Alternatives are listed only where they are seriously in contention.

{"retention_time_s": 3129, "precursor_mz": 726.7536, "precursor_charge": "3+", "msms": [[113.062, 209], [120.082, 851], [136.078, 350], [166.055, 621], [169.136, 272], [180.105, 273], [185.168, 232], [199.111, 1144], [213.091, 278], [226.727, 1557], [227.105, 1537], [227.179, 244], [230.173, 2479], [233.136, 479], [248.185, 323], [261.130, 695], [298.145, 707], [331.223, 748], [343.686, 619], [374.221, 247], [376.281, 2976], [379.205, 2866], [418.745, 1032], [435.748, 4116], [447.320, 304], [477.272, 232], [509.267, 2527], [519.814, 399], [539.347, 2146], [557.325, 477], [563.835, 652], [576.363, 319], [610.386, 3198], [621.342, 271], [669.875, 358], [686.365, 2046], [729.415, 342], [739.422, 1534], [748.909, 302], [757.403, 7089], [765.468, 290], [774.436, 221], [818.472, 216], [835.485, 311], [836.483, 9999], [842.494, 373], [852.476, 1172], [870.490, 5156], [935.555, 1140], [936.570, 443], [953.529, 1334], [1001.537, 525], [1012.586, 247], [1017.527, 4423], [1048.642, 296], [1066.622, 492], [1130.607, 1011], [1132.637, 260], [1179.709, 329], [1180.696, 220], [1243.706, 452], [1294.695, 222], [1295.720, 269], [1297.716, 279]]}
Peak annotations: 376.281 y_1 +K[TMT6plex], 539.347 y_2 +Y, 610.386 y_3 +A, 836.483 y_5 +PE, 418.745 y_5++, 935.555 y_6 +V, 1048.642 y_7 +L, 331.223 b_1 +[TMT6plex]-T, 557.325 b_3 +PE, 686.365 b_4 +E, 757.403 b_5 +A, 870.490 b_6 +L, 1017.527 b_7 +M[Oxidation], 1130.607 b_8 +I, 1243.706 b_9 +L, 818.472 y_5-H2O, 852.476 b_6-H2O, 953.529 b_7-CH4SO, 1066.622 b_8-CH4SO, 1179.709 b_9-CH4SO, 729.415 a_5, 842.494 a_6, 199.111 PE-CO internal, 227.105 PE internal, 227.179 IL internal, 233.136 LM[Oxidation]-CO internal, 261.130 LM[Oxidation] internal, 298.145 PEA internal, 374.221 LM[Oxidation]I internal, 136.078 imm(Y), 230.173 whole tag, 936.570 y_6 isotope, 1180.696 b_9-CH4SO isotope
Candidate sequences:
1) [TMT6plex]-TPEEALM[Oxidation]ILVPEAYK[TMT6plex] (99%)
PTMs: a TMT 6/10/11-plex tag on the N-terminus, oxidation on M7 and a TMT 6/10/11-plex tag on K15
Elemental formula: C94[13C]8H166N18[15N]2O29S
Calculated mass: 2177.2059 Da
Precursor error: +15.2 ppm
Intensity explained: 72%
Precursor neutral mass: 2177.239 Da

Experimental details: The biological material was derived from Arabidopsis thaliana. Conditions of this sample: material: whole seedlings. Digest: trypsin. How were the spectra acquired? On Q Exactive, using HCD.